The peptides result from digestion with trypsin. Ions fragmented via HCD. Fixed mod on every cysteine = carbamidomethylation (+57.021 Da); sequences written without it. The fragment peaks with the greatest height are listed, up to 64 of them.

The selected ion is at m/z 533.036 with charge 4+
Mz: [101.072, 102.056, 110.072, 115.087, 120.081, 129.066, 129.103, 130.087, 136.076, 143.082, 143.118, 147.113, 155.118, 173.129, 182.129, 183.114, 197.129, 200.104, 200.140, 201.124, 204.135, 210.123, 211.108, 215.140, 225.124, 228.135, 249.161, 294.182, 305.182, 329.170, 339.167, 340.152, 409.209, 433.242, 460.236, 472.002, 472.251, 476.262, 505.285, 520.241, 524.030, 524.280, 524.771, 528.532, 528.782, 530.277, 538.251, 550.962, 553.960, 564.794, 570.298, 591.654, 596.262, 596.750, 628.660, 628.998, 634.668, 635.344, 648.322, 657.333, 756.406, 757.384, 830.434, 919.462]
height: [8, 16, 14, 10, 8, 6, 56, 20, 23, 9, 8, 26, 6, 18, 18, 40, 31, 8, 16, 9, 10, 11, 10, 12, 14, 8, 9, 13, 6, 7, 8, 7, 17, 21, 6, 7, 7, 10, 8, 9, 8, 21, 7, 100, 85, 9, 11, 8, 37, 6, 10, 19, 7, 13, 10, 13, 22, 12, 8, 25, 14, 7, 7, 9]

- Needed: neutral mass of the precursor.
  2128.115 Da [(m/z − 1.00728) × 4].

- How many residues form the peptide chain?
  20 amino acid residues.

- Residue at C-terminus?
  Lysine, written K.

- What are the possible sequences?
  QVEIAQREGAKYVSHGATGK [0.99]

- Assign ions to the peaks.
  {"y(1)+": 147.113, "y(2)+": 204.135, "y(3)+": 305.182, "y(5)+": 433.242, "y(6)+": 570.298, "y(7)+": 657.333, "y(7)++": 329.170, "y(8)+": 756.406, "y(9)+": 919.462, "y(9)++": 460.236, "y(10)++": 524.280, "y(15)+++": 530.277, "y(16)++": 830.434, "y(16)+++": 553.960, "y(17)+++": 591.654, "y(18)+++": 634.668, "b(2)+": 228.135, "y(1)-H2O+": 129.103, "y(1)-NH3+": 130.087, "b(2)-H2O+": 210.123, "b(2)-NH3+": 211.108, "b(3)-H2O+": 339.167, "b(3)-NH3+": 340.152, "a(1)+": 101.072, "a(2)+": 200.140, "prec-H2O++++": 528.532, "prec-NH3++++": 528.782, "internal GA": 129.066, "internal AQ": 200.104, "immonium E": 102.056, "immonium H": 110.072, "immonium Y": 136.076}

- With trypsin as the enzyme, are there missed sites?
  Yes; the enzyme missed 2, after R7 and K11.